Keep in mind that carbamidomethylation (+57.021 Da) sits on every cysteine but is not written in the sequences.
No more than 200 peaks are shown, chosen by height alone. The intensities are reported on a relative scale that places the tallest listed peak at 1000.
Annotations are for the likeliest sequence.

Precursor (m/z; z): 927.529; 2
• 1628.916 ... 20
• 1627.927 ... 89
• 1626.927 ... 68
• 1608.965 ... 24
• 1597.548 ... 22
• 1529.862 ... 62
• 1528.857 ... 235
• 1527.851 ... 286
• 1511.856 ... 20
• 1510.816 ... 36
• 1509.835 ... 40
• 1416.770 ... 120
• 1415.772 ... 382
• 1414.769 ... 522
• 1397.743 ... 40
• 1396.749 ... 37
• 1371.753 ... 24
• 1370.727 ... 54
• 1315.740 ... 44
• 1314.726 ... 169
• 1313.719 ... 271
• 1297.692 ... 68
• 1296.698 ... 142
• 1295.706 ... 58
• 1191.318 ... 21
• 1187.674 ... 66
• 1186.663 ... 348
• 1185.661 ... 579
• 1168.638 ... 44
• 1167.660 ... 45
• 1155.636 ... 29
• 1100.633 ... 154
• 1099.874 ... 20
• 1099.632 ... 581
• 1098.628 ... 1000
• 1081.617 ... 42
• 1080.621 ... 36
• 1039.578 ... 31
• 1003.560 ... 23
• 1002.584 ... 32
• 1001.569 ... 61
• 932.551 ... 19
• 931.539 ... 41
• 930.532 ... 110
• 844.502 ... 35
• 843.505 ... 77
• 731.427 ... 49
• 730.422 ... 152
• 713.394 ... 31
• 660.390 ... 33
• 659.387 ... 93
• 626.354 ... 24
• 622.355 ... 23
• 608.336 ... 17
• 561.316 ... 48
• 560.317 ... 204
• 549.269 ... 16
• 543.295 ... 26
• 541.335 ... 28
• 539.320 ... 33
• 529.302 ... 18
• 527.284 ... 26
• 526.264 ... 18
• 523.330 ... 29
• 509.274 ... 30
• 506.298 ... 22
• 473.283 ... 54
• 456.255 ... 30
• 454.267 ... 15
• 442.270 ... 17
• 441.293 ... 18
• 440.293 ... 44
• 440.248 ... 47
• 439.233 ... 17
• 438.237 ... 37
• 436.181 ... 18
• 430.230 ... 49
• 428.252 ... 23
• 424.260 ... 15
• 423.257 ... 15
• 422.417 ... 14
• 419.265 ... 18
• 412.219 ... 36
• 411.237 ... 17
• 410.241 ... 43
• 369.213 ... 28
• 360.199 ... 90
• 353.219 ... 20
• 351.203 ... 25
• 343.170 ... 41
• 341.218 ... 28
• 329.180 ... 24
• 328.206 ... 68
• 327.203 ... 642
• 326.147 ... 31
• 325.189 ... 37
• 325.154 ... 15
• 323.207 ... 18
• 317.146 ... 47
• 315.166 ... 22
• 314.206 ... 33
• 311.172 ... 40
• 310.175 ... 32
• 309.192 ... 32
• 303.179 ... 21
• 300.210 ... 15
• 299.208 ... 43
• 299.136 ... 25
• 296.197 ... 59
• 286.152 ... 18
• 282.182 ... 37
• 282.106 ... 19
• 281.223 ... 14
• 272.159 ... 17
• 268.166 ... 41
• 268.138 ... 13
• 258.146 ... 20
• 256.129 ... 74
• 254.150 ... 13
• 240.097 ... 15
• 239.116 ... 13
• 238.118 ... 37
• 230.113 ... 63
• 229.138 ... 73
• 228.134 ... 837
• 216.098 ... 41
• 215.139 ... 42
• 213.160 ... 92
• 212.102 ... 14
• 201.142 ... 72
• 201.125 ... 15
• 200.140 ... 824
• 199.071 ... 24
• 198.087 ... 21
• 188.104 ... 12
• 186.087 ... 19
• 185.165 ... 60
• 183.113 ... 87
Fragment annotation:
303.18,y2
360.20,y3
473.28,y4
560.32,y5
659.39,y6
730.42,y7
843.51,y8
930.53,y9
1001.57,y10
1098.63,y11
1185.66,y12
1313.72,y13
1414.77,y14
1527.85,y15
1626.93,y16
228.13,b2
327.20,b3
541.34,b5
286.15,y2-NH3
343.17,y3-NH3
456.26,y4-NH3
543.30,y5-NH3
713.39,y7-NH3
1080.62,y11-H2O
1167.66,y12-H2O
1168.64,y12-NH3
1295.71,y13-H2O
1296.70,y13-NH3
1396.75,y14-H2O
1397.74,y14-NH3
1509.84,y15-H2O
1510.82,y15-NH3
309.19,b3-H2O
310.18,b3-NH3
423.26,b4-NH3
523.33,b5-H2O
200.14,a2
299.21,a3
183.11,SL-H2O internal
185.17,IV-CO internal
186.09,GQ internal
188.10,QS-CO internal
198.09,QS-H2O internal
201.13,SL internal
212.10,TQ-H2O internal
213.16,IV internal
215.14,LT internal
216.10,QS internal
230.11,TQ internal
238.12,SPA-H2O internal
254.15,ASL-H2O internal
256.13,SPA internal
258.15,AVS internal
272.16,ASL internal
296.20,VLT-H2O internal
299.14,TQS-H2O internal
314.21,VLT internal
317.15,TQS internal
369.21,PASL internal
430.23,LTQS internal
440.25,PASLA internal
442.27,VLTQ internal
539.32,PASLAV internal
201.14,a2 isotope
229.14,b2 isotope
300.21,a3 isotope
328.21,b3 isotope
561.32,y5 isotope
660.39,y6 isotope
731.43,y7 isotope
844.50,y8 isotope
931.54,y9 isotope
932.55,y9 2nd isotope
1081.62,y11-H2O isotope
1099.63,y11 isotope
1100.63,y11 2nd isotope
1186.66,y12 isotope
1187.67,y12 2nd isotope
1297.69,y13-NH3 isotope
1314.73,y13 isotope
1315.74,y13 2nd isotope
1415.77,y14 isotope
1416.77,y14 2nd isotope
1528.86,y15 isotope
1529.86,y15 2nd isotope
1627.93,y16 isotope
Candidate: NIVLTQSPASLAVSLGQR [99%]
Formula: C80H140N24O26
Calculated monoisotopic mass: 1853.0371 Da
Share of listed intensity explained: 89%
Bonds covered: 15 of 17
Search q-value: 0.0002
Measured neutral mass: 1853.043 Da
Order taken from the database: N1-I2, Q17-R18

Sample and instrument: Peptides were generated by digestion with trypsin. Setup: Q Exactive, HCD.